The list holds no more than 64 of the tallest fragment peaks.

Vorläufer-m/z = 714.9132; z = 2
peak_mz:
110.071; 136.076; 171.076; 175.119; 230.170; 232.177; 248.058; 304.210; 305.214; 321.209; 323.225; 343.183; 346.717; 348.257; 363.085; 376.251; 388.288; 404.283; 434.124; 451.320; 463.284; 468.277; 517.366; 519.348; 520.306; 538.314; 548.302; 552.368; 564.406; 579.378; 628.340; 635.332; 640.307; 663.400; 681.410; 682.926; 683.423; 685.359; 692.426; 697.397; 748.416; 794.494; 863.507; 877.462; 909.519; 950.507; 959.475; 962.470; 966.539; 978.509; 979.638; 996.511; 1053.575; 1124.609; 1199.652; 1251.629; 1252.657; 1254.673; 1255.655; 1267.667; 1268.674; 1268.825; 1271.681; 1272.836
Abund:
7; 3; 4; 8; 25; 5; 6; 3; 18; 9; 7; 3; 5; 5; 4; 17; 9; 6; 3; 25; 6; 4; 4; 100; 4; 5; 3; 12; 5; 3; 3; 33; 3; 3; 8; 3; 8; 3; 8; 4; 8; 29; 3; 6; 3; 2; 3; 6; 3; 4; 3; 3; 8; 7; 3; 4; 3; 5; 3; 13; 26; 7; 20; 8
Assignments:
  451.32 y1
  552.37 y2
  681.41 y3
  794.49 y4
  909.52 y5
  966.54 y6
  1053.58 y7
  376.25 b1
  463.28 b2
  520.31 b3
  635.33 b4
  748.42 b5
  877.46 b6
  978.51 b7
  663.40 y3-H2O
  348.26 a1
  950.51 a7
  305.21 cleaved tag
ID: [TMTpro]-ASGN[Deamidated]LETK[TMTpro] (confidence 98%)
Modifications: a TMTpro tag on the N-terminus, deamidation on N4 and a TMTpro tag on K8 | Formula: C49[13C]14H107N11[15N]4O21 | Precursor error: +0.1 ppm | Cleavages seen: 7 of 7 | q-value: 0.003 | Neutral mass: 1427.812 Da | Order not fixed by the main ion series: none

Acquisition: Sample origin: Mus musculus. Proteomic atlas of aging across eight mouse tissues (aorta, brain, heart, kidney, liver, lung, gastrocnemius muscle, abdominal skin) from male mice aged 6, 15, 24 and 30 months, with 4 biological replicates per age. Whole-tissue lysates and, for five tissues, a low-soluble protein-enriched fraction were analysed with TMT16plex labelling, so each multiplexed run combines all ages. Conditions of this sample: strain: C57BL/6J; genotype: wild type; mixed in run: ages 6, 15, 24 and 30 months. Cleavage enzyme: trypsin. Which instrument? Orbitrap Fusion Lumos.